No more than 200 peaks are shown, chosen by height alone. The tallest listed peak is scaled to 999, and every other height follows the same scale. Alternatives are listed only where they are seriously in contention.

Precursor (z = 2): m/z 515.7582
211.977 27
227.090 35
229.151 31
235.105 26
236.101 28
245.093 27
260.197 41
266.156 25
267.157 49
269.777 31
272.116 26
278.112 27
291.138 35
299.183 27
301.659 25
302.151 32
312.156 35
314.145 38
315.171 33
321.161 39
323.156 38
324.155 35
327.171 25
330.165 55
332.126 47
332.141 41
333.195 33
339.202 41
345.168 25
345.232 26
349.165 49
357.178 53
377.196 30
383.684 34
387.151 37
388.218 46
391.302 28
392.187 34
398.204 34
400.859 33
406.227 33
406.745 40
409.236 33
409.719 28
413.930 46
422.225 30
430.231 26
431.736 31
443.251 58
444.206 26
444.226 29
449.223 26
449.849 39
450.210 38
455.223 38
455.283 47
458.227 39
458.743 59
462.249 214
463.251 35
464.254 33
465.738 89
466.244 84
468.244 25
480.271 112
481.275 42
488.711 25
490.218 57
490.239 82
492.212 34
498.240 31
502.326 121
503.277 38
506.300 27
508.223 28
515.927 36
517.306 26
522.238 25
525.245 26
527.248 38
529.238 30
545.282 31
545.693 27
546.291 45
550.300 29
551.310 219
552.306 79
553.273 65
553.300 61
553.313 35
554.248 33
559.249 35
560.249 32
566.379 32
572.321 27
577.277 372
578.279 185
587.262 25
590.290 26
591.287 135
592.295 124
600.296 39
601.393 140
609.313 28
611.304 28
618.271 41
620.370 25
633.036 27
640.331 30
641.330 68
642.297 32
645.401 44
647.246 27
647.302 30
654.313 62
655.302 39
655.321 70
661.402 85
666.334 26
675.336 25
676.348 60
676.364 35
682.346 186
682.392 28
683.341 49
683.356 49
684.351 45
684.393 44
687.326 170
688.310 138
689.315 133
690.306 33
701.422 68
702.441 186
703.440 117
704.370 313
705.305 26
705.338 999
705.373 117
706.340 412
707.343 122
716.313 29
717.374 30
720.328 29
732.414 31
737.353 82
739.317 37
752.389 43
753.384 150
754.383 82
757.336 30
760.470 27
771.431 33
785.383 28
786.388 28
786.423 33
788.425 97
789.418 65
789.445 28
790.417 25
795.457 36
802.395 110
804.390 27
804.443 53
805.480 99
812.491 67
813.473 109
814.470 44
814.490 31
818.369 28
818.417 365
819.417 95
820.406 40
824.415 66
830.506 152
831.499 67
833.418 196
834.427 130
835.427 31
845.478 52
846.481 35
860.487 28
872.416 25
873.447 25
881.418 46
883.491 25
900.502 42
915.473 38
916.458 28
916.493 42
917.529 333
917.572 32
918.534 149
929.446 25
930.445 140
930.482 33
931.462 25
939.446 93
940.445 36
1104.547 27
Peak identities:
mz,ion
349.165,y2 +C[+71.0371]R
462.249,y3 +I
577.277,y4 +D
705.338,y5 +Q
818.417,y6 +L
409.719,y6^2
915.473,y7 +P
682.346,b6
332.141,y2-17
687.326,y5-18
688.310,y5-17
339.202,internal PLQ
357.178,internal LQD
463.251,y3 13C
578.279,y4 13C
706.340,y5 13C
707.343,y5 13C2
819.417,y6 13C
First choice: DPLQDIC[+71.0371]R [confident]
Modifications: propionamide on C7
Chemical formula: C42H71N13O15S
Calculated monoisotopic mass: 1029.4913 Da
Mass error: +10.2 ppm
Backbone bonds with an ion: 6 of 7
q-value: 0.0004

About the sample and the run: Species: Homo sapiens. Pathological Tau was isolated from post-mortem brains of people with different tauopathies (Alzheimer disease, familial AD, chronic traumatic encephalopathy, corticobasal degeneration, Pick's disease, progressive supranuclear palsy, dementia with Lewy bodies) and healthy controls to map disease-specific post-translational modifications. This subset holds data-dependent acquisition runs of sarkosyl-insoluble Tau fractions from Alzheimer disease and chronic traumatic encephalopathy cases. The sample: material: cerebral cortex; clinical group: Alzheimer disease; extract: sarkosyl-insoluble fraction. The protein sample was treated with trypsin for digestion. Instrument: timsTOF Pro.